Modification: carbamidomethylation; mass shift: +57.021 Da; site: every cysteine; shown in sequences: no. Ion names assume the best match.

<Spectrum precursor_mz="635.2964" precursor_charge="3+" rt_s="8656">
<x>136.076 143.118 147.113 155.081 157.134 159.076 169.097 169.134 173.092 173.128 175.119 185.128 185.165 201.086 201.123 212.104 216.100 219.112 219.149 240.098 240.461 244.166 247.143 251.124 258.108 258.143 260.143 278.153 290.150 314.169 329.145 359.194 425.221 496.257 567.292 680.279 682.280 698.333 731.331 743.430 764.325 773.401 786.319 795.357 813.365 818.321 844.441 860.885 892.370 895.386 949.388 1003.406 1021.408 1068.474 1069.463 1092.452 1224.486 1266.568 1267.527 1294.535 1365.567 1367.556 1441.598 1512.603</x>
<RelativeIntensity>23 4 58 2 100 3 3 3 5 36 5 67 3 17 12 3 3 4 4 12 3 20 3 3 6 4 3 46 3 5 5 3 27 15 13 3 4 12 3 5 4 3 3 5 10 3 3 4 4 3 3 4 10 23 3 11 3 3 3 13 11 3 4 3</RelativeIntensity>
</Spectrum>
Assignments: 136.076 imm(Y), 147.113 y1, 157.134 a2, 173.092 internal AE-28, 185.128 b2, 201.086 internal AE, 219.112 internal AF, 240.098 internal EQ-18, 258.108 internal EQ, 260.143 y2-18, 278.153 y2, 290.150 internal AAF, 314.169 b3, 329.145 internal AEQ, 425.221 y3, 496.257 y4, 567.292 y5, 698.333 y6, 731.331 y12^2, 795.357 y13^2, 813.365 y7, 895.386 y15^2
Sequence: LAEQAERYEDMAAFMK with an M+1 precursor
ID confidence: 90%
Modified residues: none
Molecular formula: C82H127N21O27S2
Matched intensity: 64%
Bonds covered: 11 of 15
Taxon: Homo sapiens
Precursor neutral mass: 1902.867 Da (M+1 peak)
Order not shown by the fragments: A5-E9

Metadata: Biological source: Homo sapiens. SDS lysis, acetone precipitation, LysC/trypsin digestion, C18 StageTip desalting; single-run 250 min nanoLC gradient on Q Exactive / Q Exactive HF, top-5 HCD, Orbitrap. Sample conditions: material: cell line; strain: OVKATE. Digestion of the proteins employed trypsin. How were the ions fragmented? By HCD.